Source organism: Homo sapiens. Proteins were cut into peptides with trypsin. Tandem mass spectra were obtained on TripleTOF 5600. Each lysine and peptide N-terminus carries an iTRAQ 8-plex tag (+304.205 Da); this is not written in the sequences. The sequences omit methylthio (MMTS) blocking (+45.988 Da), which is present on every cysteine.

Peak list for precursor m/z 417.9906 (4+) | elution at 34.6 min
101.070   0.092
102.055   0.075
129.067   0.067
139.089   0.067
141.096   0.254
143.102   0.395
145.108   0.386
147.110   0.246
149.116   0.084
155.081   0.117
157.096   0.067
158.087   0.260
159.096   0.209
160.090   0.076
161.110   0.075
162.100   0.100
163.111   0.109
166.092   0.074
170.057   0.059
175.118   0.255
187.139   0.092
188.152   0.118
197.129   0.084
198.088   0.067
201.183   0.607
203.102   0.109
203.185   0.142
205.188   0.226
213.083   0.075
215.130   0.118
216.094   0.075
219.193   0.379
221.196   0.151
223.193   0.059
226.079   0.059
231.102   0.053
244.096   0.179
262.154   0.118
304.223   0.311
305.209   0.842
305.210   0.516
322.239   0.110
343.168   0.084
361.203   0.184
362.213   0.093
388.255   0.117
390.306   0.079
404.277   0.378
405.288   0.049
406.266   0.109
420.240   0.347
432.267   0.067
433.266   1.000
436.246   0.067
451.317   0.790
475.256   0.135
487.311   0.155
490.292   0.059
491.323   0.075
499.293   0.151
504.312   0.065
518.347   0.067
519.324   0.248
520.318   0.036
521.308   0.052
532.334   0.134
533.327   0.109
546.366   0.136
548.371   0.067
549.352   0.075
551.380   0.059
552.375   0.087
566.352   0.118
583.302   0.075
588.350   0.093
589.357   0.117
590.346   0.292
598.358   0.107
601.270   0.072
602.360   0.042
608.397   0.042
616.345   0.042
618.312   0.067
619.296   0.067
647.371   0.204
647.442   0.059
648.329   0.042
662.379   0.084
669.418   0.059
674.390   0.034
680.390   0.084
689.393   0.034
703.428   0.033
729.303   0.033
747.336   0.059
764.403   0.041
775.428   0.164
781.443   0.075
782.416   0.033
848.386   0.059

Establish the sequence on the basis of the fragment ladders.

Since the precursor at m/z 417.9906 has charge 4+, its neutral mass is 1667.933 Da.

y ions: C-terminus first, starting mass water plus a proton (19.018):
y1 451.317: +432.299 = K(+304.21)
y2 566.352: +115.035 = D
y3 680.390: +114.038 = N
y4 781.443: +101.053 = T
MH+ - last y ion: 887.50 = unidentified residues

With a proton (1.007) as the starting point, the b ladder from the N-terminus reads:
b1 433.266: +432.259 = Q with the terminal +304.21
b2 532.334: +99.068 = V
b3 647.371: +115.037 = D
b4 775.428: +128.057 = Q

Joining the ladders at b 775.428 and y 781.443: 113.08 = L/I

This spectrum was matched to QVDQLTNDK, which has a computed mass of 1667.930 Da. Note that the steps do not separate L from I.

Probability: 99%
Interpreted peaks: 101.070 Imm-Q, 433.266 b(1), 451.317 y(1), 532.334 b(2), 566.352 y(2), 647.371 b(3), 662.379 y(3)-H2O, 680.390 y(3), 764.403 y(4)-NH3, 775.428 b(4), 781.443 y(4)